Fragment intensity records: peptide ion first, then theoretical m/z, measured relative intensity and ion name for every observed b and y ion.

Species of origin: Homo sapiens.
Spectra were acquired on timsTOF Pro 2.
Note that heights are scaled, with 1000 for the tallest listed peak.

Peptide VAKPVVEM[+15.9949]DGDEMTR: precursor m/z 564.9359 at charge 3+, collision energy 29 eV
407.207 Th, 733 "y3"
495.329 Th, 400 "b5"
536.250 Th, 817 "y4"
594.397 Th, 700 "b6"
651.277 Th, 833 "y5"
697.800 Th, 167 "y12(2+)"
708.298 Th, 183 "y6"
709.321 Th, 400 "b13(2+)"
723.440 Th, 167 "b7"
797.366 Th, 1000 "y14(2+)"
823.325 Th, 350 "y7"
1198.471 Th, 950 "y10"

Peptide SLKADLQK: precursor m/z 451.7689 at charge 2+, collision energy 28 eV
201.123 Th, 93 "b2"
275.171 Th, 250 "y2"
329.218 Th, 113 "b3"
388.255 Th, 313 "y3"
400.255 Th, 264 "b4"
503.282 Th, 395 "y4"
515.282 Th, 266 "b5"
574.320 Th, 885 "y5"
628.366 Th, 140 "b6"
702.414 Th, 1000 "y6"
756.425 Th, 111 "b7"
815.499 Th, 117 "y7"

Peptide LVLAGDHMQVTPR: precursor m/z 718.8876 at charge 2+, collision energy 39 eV
326.244 Th, 333 "b3"
373.219 Th, 200 "y3"
600.346 Th, 700 "y5"
706.388 Th, 783 "b7"
731.387 Th, 1000 "y6"
1040.494 Th, 750 "y9"
1224.615 Th, 367 "y11"

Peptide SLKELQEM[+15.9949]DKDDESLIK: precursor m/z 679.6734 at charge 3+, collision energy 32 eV
187.144 Th, 643 "y3(2+)"
260.197 Th, 623 "y2"
329.218 Th, 541 "b3"
458.261 Th, 816 "b4"
460.313 Th, 510 "y4"
474.256 Th, 204 "y8(2+)"
488.244 Th, 449 "b8(2+)"
571.345 Th, 214 "b5"
605.287 Th, 551 "y10(2+)"
667.319 Th, 275 "b11(2+)"
699.404 Th, 102 "b6"
704.383 Th, 255 "y6"
724.832 Th, 1000 "b12(2+)"
733.838 Th, 408 "y12(2+)"
790.380 Th, 531 "y13(2+)"
819.409 Th, 286 "y7"
828.446 Th, 949 "b7"
854.901 Th, 857 "y14(2+)"
889.412 Th, 1000 "b15(2+)"
918.948 Th, 347 "y15(2+)"
947.504 Th, 388 "y8"
975.482 Th, 306 "b8"
1090.509 Th, 245 "b9"
1209.567 Th, 204 "y10"
1333.630 Th, 704 "b11"
1466.668 Th, 286 "y12"

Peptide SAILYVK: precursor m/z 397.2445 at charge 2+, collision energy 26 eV
409.245 Th, 359 "y3"
522.329 Th, 1000 "y4"
548.308 Th, 731 "b5"
635.413 Th, 731 "y5"
706.450 Th, 372 "y6"

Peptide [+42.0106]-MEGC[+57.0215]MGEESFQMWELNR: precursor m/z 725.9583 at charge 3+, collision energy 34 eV
402.246 Th, 280 "y3"
520.153 Th, 1000 "b4"
531.289 Th, 548 "y4"
717.368 Th, 645 "y5"
848.408 Th, 495 "y6"
966.300 Th, 108 "b8"
976.467 Th, 161 "y7"
1468.653 Th, 484 "y11"

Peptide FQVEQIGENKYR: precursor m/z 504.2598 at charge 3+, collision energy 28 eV
276.134 Th, 554 "b2"
338.182 Th, 359 "y2"
383.696 Th, 554 "y6(2+)"
440.238 Th, 543 "y7(2+)"
466.277 Th, 120 "y3"
504.245 Th, 543 "b4"
504.267 Th, 609 "y8(2+)"
568.788 Th, 576 "y9(2+)"
580.320 Th, 315 "y4"
618.323 Th, 880 "y10(2+)"
632.304 Th, 109 "b5"
709.363 Th, 109 "y5"
766.384 Th, 1000 "y6"
802.409 Th, 533 "b7"
879.468 Th, 413 "y7"
1007.527 Th, 478 "y8"
1136.569 Th, 489 "y9"

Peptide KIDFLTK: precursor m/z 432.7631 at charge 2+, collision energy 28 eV
242.186 Th, 322 "b2"
248.160 Th, 607 "y2"
357.213 Th, 786 "b3"
361.245 Th, 298 "y3"
504.282 Th, 607 "b4"
508.313 Th, 119 "y4"
617.366 Th, 786 "b5"
623.340 Th, 1000 "y5"
718.413 Th, 298 "b6"
736.424 Th, 952 "y6"

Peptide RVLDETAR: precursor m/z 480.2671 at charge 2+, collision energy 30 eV
347.204 Th, 292 "y3"
369.261 Th, 370 "b3"
476.246 Th, 935 "y4"
484.288 Th, 1000 "b4"
591.273 Th, 532 "y5"
613.330 Th, 338 "b5"
704.357 Th, 221 "y6"
714.378 Th, 247 "b6"
785.415 Th, 136 "b7"
803.426 Th, 390 "y7"

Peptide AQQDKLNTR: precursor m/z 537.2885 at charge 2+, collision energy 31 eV
276.167 Th, 93 "y2"
328.162 Th, 338 "b3"
390.210 Th, 538 "y3"
443.188 Th, 191 "b4"
503.294 Th, 613 "y4"
571.283 Th, 151 "b5"
631.389 Th, 1000 "y5"
684.367 Th, 49 "b6"
746.416 Th, 720 "y6"
874.474 Th, 667 "y7"

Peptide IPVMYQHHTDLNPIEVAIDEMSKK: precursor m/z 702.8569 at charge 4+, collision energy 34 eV
362.240 Th, 729 "y3"
435.221 Th, 635 "b7(2+)"
510.773 Th, 447 "y9(2+)"
611.787 Th, 271 "b10(2+)"
622.323 Th, 518 "y5"
668.329 Th, 353 "b11(2+)"
680.363 Th, 1000 "y12(2+)"
725.351 Th, 424 "b12(2+)"
737.350 Th, 635 "y6"
773.877 Th, 118 "b13(2+)"
850.434 Th, 847 "y7"
851.440 Th, 741 "y15(2+)"
894.941 Th, 600 "b15(2+)"
921.471 Th, 694 "y8"
1020.539 Th, 118 "y9"
1149.582 Th, 353 "y10"
1158.570 Th, 129 "b20(2+)"
1449.694 Th, 259 "b12"